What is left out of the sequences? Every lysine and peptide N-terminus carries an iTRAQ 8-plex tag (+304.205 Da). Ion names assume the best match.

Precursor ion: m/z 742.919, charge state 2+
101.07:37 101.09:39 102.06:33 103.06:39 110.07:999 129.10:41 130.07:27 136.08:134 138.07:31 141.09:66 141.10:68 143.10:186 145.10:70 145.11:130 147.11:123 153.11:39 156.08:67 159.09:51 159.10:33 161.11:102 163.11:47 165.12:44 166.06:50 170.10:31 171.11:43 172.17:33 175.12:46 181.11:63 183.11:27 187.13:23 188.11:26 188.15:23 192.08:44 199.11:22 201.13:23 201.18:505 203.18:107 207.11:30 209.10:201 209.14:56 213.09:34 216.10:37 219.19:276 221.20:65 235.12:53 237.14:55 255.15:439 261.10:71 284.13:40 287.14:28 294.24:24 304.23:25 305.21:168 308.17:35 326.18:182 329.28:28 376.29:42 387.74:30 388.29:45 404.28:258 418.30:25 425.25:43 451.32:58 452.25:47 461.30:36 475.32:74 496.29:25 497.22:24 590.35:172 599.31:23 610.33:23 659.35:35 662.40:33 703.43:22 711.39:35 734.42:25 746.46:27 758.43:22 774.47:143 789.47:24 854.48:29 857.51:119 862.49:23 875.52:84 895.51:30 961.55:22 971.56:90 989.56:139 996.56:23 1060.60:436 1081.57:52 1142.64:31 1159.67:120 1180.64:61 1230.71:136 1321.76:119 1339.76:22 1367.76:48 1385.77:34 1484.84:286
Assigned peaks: 110.07 imm H, 171.11 int AV, 181.11 int AH-CO, 209.10 int AH, 216.10 int TN, 237.14 y2-H2O, 255.15 y2, 287.14 int TNA, 305.21 whole tag, 308.17 y3-H2O, 326.18 y3, 376.29 a1, 404.28 b1, 425.25 y4, 475.32 b2, 496.29 y5, 590.35 b3, 610.33 y6, 711.39 y7, 734.42 precursor-NH3++, 774.47 b5, 857.51 b6-H2O, 875.52 b6, 895.51 y9, 971.56 b7-H2O, 989.56 b7, 1060.60 b8, 1081.57 y11, 1142.64 b9-NH3, 1159.67 b9, 1230.71 b10, 1367.76 b11, 1484.84 precursor
Best match: VADALTNAVAHV (confidence 99%)
Formula: C58[13C]7H109N18[15N]O20
Monoisotopic mass: 1483.8301 Da
Protein: Hemoglobin subunit alpha (HBA1, P69905)
Location: 63-74
Protein's organism: Homo sapiens
Precursor neutral mass: 1483.823 Da
Cleavage: one end was not made by the enzyme

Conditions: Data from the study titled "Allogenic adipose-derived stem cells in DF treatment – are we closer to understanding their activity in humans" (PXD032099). Derived from Homo sapiens. The sample: material: wound scraping; clinical group: neuropathic diabetic foot ulcer. The proteins were cleaved with trypsin. The instrument was Q Exactive. Fragment m/z values are singly charged equivalents where a charge could be assigned, and as recorded otherwise.